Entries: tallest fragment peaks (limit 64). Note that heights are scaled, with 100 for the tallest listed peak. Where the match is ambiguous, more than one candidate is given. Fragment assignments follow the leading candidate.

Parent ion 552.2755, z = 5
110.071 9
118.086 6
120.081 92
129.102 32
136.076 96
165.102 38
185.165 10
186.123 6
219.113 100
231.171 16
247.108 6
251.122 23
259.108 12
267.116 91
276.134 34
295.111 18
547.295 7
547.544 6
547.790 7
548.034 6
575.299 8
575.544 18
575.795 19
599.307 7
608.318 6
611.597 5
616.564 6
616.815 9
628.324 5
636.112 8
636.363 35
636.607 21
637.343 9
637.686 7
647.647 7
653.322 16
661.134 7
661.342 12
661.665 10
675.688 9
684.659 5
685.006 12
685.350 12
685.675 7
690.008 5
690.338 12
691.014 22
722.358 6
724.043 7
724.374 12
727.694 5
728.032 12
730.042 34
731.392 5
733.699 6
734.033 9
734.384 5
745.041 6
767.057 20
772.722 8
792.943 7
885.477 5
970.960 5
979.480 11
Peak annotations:
- immonium H, 110.071
- y1, 118.086
- immonium F, 120.081
- immonium Y, 136.076
- y2, 231.171
- a2, 267.116
- b2, 295.111
- y18^3, 637.343
- y19^3, 675.688
- y20^3, 730.042
- y21^3, 772.722
- y15^2, 792.943
Ranked matches:
* YMFQYDSTHGKFHGTVKAENGKLV | 90%
Modifications: none | Calculated mass: 2756.3381 Da | Precursor error: +1.1 ppm | Share of listed intensity explained: 37% | Cleavages seen: 8 of 23 | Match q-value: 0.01 | Protein match: Glyceraldehyde-3-phosphate dehydrogenase (GAPDH, P04406) | Location: 45-68 | Organism: Homo sapiens | Stretches of unproven order: Y1-M2, S7-H9, G10-K22

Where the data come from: Species listed for the study: Escherichia coli and Homo sapiens. A549 cells infected with Salmonella enterica; MAPP proteasome-peptide isolation, proteasome pull-down and whole-cell extract; trypsin digestion for shotgun; label-free LC-MS/MS on Orbitrap Exploris 480. Conditions of this sample: strain: A549; material: cells. The analysis was done without digesting the sample with a protease. Instrument: Orbitrap Exploris 480; fragmentation: HCD.